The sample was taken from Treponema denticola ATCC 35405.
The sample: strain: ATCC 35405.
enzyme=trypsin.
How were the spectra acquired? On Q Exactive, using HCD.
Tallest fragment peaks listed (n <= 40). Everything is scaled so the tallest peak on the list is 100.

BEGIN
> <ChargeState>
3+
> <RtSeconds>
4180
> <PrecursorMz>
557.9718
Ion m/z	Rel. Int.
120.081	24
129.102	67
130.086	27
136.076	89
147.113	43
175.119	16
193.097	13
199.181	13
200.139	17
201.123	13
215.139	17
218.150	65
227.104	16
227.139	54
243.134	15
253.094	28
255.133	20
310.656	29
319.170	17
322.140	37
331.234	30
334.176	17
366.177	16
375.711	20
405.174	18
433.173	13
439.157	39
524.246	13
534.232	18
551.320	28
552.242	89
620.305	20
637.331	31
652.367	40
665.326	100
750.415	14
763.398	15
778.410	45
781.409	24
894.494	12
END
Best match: IGEHDLILETGYLAK (firm, 99%)
PTMs: none
Formula: C76H122N18O24
Calculated mass: 1670.8879 Da
Share of listed intensity explained: 78%
Cleavages seen: 9 of 14
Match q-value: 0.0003
From protein: Polyribonucleotide nucleotidyltransferase (pnp, Q73NW1)
Residues: 9-23
Species: Treponema denticola
Observed mass: 1670.894 Da
Fragment matches:
665.326,b(6)+
136.076,imm Y
552.242,b(5)+
129.102,y(1)-H2O+
218.150,y(2)+
778.410,b(7)+
147.113,y(1)+
652.367,y(6)+
439.157,internal-GEHD
322.140,internal-TGY
637.331,a(6)+
331.234,y(3)+
551.320,y(5)+
253.094,internal-HD
130.086,y(1)-NH3+
781.409,y(7)+
534.232,b(5)-H2O+
215.139,internal-LE-CO
200.139,y(2)-H2O+
334.176,internal-GYL
366.177,internal-HDL
243.134,internal-LE
763.398,b(14)++
750.415,a(7)+
201.123,y(2)-NH3+
524.246,a(5)+
894.494,y(8)+